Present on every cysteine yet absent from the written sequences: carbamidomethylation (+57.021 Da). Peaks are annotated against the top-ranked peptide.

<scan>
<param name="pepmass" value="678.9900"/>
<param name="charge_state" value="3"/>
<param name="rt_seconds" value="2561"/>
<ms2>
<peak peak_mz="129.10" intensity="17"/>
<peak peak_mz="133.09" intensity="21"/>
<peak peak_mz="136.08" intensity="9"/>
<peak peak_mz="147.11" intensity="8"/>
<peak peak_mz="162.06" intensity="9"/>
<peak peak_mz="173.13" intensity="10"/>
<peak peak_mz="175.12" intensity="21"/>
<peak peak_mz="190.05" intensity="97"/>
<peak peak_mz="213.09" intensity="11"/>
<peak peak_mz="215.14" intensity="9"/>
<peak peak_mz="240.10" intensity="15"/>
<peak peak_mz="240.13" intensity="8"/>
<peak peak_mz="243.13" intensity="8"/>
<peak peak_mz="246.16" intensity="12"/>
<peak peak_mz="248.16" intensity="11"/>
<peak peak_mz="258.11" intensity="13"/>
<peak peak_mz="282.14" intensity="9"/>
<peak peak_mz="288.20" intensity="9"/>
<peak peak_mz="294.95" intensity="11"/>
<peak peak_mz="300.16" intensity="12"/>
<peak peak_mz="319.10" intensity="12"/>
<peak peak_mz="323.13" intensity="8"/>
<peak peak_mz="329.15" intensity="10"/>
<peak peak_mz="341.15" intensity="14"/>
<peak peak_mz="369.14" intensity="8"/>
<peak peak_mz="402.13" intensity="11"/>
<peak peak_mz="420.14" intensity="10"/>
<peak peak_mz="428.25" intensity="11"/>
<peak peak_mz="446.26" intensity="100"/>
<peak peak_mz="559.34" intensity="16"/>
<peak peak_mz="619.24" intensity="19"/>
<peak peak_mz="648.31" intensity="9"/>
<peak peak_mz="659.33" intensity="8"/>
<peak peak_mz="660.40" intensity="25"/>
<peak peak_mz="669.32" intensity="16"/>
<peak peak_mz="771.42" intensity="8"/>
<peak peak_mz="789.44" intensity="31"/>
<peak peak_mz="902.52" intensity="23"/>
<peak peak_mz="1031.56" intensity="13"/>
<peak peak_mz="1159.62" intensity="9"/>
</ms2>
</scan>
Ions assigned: {"147.11": "y1 +K", "248.16": "y2 +T", "446.26": "y4 +PT", "559.34": "y5 +L", "660.40": "y6 +T", "789.44": "y7 +E", "902.52": "y8 +L", "1031.56": "y9 +E", "1159.62": "y10 +Q", "190.05": "b1 +(ac)-M(ox)", "319.10": "b2 +E", "420.14": "b3 +T", "619.24": "b5 +QA", "129.10": "y1-H2O", "428.25": "y4-H2O", "771.42": "y7-H2O", "402.13": "b3-H2O", "162.06": "a1", "215.14": "int(TL)", "240.10": "int(EQ-H2O)", "243.13": "int(EL)", "258.11": "int(EQ)", "282.14": "int(PTT-H2O)", "300.16": "int(PTT)", "329.15": "int(QAE)"}
Potential peptides:
1. (ac)-M(ox)ETQAEQQELETLPTTK, probability 0.99
Calculated mass: 2033.9463 Da; Precursor mass error: +0.9 ppm; Cleavages seen: 13 of 16; Protein match: Beta-crystallin A3 (CRYBA1, P05813); Species: Homo sapiens; Neutral mass: 2033.948 Da

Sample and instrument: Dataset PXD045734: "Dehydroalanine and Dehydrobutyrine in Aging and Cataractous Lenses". The material is from Homo sapiens. Cleavage enzyme: trypsin. Spectra from Q Exactive, fragmentation method HCD.